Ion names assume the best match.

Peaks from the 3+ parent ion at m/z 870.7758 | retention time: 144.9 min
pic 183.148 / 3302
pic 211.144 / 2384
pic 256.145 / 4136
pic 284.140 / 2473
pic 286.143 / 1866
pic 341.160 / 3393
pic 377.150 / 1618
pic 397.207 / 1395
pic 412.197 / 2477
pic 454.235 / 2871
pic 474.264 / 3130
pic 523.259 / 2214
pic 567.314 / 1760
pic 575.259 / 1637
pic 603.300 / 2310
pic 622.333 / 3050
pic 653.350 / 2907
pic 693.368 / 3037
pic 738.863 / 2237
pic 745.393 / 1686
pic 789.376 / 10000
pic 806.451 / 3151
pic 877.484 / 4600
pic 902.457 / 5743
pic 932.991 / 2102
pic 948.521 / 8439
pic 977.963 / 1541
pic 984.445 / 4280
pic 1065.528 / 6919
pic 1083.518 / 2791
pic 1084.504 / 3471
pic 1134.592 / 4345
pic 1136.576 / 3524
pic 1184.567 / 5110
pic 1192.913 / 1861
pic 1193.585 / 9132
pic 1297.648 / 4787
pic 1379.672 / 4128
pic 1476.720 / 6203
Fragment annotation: y7 (789.376), y11 (1193.585), b10 (948.521), y9 (1065.528), y13 (1476.720), y8 (902.457), b9 (877.484), b11 (1134.592), int WP-CO (256.145), y12 (1379.672), y10 (1136.576), int PWG (341.160), b8 (806.451), y4 (474.264), b6 (622.333), b7 (693.368), int PWGA (412.197), int WP (284.140), y5 (603.300), y13++ (738.863), b5 (523.259), int PWGAY (575.259)
Candidate sequences:
1. GNTIHVAIAAWPWGAYLGEEGLER: very high, 99%
Precursor error: +1.1 ppm; Share of listed intensity explained: 68%; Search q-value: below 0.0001; From protein: Branched-chain-amino-acid aminotransferase (ilvE, Q1LR47); Precursor neutral mass: 2609.306 Da; Order taken from the database: G1-H5, G18-E19, G21-R24

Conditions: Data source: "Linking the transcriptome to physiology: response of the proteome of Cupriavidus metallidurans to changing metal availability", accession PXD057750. The sample was sourced from Cupriavidus metallidurans CH34. Conditions of this sample: medium: Tris-buffered mineral salt medium with sodium gluconate. The proteins had been digested by trypsin. Fragmentation by HCD; spectra measured on Orbitrap Exploris 480.